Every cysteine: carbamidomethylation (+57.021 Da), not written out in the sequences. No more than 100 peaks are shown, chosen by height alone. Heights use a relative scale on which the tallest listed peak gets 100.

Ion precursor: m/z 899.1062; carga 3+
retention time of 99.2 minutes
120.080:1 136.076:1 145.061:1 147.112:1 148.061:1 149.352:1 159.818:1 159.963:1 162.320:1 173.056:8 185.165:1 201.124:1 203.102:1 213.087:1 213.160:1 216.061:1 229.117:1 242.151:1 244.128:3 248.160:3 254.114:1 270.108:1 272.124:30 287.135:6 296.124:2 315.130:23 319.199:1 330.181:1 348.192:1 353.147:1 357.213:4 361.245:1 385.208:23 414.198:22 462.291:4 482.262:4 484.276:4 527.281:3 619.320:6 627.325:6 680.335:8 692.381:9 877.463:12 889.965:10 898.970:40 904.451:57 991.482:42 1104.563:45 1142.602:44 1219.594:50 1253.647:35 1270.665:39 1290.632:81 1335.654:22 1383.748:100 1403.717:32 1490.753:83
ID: [Carbamyl]-EVIVGPDTTSYSLADLSPSTHYTAK
Conf.: very likely, 85%
Lower-ranked matches: none
Formula: C118H183N29O43
Monoisotopic mass: 2694.3025 Da
Explained intensity: 55%
Backbone bonds with an ion: 15 of 24
Observed mass: 2694.297 Da
Fragment ions:
  147.112 y1
  319.199 y3
  482.262 y4
  619.320 y5
  904.451 y8
  991.482 y9
  1104.563 y10
  1219.594 y11
  1290.632 y12
  1403.717 y13
  1490.753 y14
  173.056 b1
  272.124 b2
  385.208 b3
  484.276 b4
  201.124 y2-17
  254.114 b2-18
  145.061 a1
  244.128 a2
  357.213 a3
  185.165 VI-28 internal
  203.102 TT internal
  213.087 PD internal
  213.160 VI internal
  229.117 DL internal
  270.108 GPD internal
  136.076 imm. Y

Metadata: Source species: Homo sapiens. Sample conditions: clinical group: ovarian cancer metastasis; extract: ECM enrichment, urea solubilization, trypsin digest. The protease used was trypsin. The mass spectrometer was Q Exactive.